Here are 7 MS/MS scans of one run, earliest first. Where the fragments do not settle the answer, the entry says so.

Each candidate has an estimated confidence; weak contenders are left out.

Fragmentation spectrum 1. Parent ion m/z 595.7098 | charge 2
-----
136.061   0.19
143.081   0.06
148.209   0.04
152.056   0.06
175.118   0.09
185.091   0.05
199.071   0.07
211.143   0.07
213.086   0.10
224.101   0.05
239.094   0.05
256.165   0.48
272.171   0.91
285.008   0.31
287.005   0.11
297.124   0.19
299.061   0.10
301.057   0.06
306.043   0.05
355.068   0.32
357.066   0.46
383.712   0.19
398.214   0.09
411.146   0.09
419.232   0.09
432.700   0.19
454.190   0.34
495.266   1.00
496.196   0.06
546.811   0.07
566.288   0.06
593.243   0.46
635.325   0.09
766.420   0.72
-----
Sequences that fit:
  ET[Phospho]ESAPGS[Phospho]PR | 55%
  ETES[Phospho]APGS[Phospho]PR | 45%
Peaks accounted for (top candidate): y1 175.118; b2-H3PO4 213.086; y2 272.171; y5^2 297.124; y4-H3PO4 398.214; y5-H3PO4 495.266; y4 496.196; y5 593.243

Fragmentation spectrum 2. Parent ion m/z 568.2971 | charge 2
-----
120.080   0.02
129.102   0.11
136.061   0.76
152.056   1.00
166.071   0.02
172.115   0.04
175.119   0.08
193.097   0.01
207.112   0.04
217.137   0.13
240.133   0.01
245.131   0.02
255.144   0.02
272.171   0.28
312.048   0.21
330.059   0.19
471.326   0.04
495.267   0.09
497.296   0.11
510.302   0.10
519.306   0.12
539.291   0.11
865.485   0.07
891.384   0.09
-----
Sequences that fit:
  KGSLLPTS[Phospho]PR | 65%
  KGS[Phospho]LLPTSPR | 10%
  KGSLLPT[Phospho]SPR | 10%
Peaks accounted for (top candidate): y1 175.119; b3-H2O 255.144; y2 272.171; prec-H3PO4^2 519.306; y5-H3PO4 539.291

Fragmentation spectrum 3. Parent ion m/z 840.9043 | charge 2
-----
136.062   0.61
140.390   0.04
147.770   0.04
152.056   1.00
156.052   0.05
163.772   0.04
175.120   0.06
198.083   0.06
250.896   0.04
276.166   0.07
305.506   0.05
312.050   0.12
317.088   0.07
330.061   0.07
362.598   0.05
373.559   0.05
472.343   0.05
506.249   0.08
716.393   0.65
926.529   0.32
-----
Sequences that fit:
  LSQMQS[Phospho]PIPLTETR | 85%
Formula: C68H118N19O26PS; Precursor error: -0.8 ppm
Peaks accounted for: y1 175.120; y2 276.166; y6 716.393; y8 926.529

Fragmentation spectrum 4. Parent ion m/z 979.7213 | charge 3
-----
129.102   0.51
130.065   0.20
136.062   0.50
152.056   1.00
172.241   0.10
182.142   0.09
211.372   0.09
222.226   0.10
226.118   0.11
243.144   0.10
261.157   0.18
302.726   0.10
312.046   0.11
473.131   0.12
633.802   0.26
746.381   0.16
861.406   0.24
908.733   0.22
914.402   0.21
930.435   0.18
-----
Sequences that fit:
  KNT[Phospho]FTAWS[Phospho]DEESDYEIDDRDVNK | 10%
  KNTFTAWS[Phospho]DEES[Phospho]DYEIDDRDVNK | 10%
  KNT[Phospho]FTAWSDEES[Phospho]DYEIDDRDVNK | 10%
  KNTFT[Phospho]AWS[Phospho]DEESDYEIDDRDVNK | 10%
Peaks accounted for (top candidate): y1-H2O 129.102; b2-NH3 226.118; b2 243.144; y2 261.157; y10^2 633.802; y6 746.381; y7 861.406

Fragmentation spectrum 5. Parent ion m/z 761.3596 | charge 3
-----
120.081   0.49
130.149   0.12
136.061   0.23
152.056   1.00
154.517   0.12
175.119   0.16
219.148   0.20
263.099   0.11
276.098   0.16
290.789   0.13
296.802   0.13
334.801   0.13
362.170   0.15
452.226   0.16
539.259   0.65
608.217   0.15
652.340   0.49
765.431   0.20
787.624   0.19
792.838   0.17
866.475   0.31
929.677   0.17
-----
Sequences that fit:
  VFDFELSSQDM[Oxidation]TTLLSYNR | 90%
Formula: C100H152N24O35S; Precursor error: -0.1 ppm
Peaks accounted for: imm F 120.081; y1 175.119; a2 219.148; b3 362.170; y3 452.226; y4 539.259; y5 652.340; y6 765.431; y7 866.475

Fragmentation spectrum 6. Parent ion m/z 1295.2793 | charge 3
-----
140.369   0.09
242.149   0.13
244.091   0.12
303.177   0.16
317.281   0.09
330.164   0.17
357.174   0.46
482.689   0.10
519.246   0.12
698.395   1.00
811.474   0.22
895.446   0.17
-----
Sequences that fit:
  LQDISELLATGAGLSES[Phospho]EAEPDGDHNITELPQAVAGR | 20%
  LQDISELLATGAGLS[Phospho]ESEAEPDGDHNITELPQAVAGR | 20%
  LQDIS[Phospho]ELLATGAGLSESEAEPDGDHNITELPQAVAGR | 10%
  LQDISELLAT[Phospho]GAGLSESEAEPDGDHNITELPQAVAGR | 10%
Peaks accounted for (top candidate): b2 242.149; internal-QD 244.091; y3 303.177; internal-ISE 330.164; b3 357.174; y7 698.395; y8 811.474; y17^2 895.446

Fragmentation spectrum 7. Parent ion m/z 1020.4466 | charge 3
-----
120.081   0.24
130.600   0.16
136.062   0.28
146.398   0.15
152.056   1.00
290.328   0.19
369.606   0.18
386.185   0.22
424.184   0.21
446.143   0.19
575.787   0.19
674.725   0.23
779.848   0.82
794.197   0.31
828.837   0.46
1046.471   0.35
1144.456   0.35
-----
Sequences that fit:
  QAWMGPIC[Carbamidomethyl]QLAFPGTGEASSGSTDAQS[Phospho]PK | 55%
Peaks accounted for: imm F 120.081; b3 386.185; y17-H3PO4^2 779.848; y17^2 828.837; y11-H3PO4 1046.471; y11 1144.456

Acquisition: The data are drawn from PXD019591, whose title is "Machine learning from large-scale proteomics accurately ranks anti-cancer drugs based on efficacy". The material is from Homo sapiens. The sample: material: cancer cell line. Proteins were digested with trypsin. Mass spectrometer: Q Exactive Plus.